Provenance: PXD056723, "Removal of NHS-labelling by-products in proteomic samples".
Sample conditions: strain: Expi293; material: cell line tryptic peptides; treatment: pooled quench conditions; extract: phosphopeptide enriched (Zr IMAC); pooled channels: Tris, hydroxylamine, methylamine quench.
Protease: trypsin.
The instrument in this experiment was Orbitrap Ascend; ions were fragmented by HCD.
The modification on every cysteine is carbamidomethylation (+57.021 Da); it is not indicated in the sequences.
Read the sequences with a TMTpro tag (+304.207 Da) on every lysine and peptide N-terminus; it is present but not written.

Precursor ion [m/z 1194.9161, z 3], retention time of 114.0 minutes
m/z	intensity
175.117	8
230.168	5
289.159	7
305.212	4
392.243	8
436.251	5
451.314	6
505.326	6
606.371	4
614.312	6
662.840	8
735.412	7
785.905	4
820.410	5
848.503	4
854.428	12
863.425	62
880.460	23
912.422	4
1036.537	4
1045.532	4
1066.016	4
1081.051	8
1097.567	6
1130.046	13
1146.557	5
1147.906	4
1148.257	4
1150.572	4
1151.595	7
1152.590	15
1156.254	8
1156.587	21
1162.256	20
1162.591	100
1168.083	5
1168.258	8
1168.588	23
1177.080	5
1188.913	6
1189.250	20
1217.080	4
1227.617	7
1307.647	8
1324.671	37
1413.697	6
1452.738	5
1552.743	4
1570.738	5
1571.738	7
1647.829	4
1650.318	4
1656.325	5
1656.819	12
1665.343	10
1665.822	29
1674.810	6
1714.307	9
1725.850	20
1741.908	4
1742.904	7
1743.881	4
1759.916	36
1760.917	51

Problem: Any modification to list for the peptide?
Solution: Yes; phosphorylation on S13.

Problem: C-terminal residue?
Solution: Arginine (R).

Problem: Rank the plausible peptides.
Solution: SLTEISTDFDRSS[+79.9663]PPLQPPPVNSLTTENR - high, 98%

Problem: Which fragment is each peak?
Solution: y1 = 175.117 | y2 = 289.159 | y7 = 820.410 | y11 = 1227.617 | y11^2 = 614.312 | y12 = 1324.671 | y12^2 = 662.840 | y13 = 1452.738 | y16 = 1759.916 | y16^2 = 880.460 | b1 = 392.243 | b2 = 505.326 | b3 = 606.371 | b4 = 735.412 | b5 = 848.503 | b8 = 1151.595 | b10 = 1413.697 | b12 = 1656.819 | b13^2 = 912.422 | b16^2 = 1066.016 | b17^2 = 1130.046 | y12-17 = 1307.647 | y16-18 = 1741.908 | y16-17 = 1742.904 | y19-98^2 = 1036.537 | b11-17 = 1552.743 | b13-98 = 1725.850 | b13-98^2 = 863.425 | b17-98^2 = 1081.051 | p-98^3 = 1162.256 | p-18^3 = 1188.913 | p-17^3 = 1189.250 | int(PPLQ) = 436.251 | intact tag = 305.212 | y16 M+1 = 1760.917

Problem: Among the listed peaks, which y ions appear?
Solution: y1, y2, y7, y11, y12, y13 and y16.

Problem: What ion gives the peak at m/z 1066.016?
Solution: The ion b16^2 gives the peak at m/z 1066.016; it corresponds to the first 16 residues (SLTEISTDFDRSSPPL), charge 2+.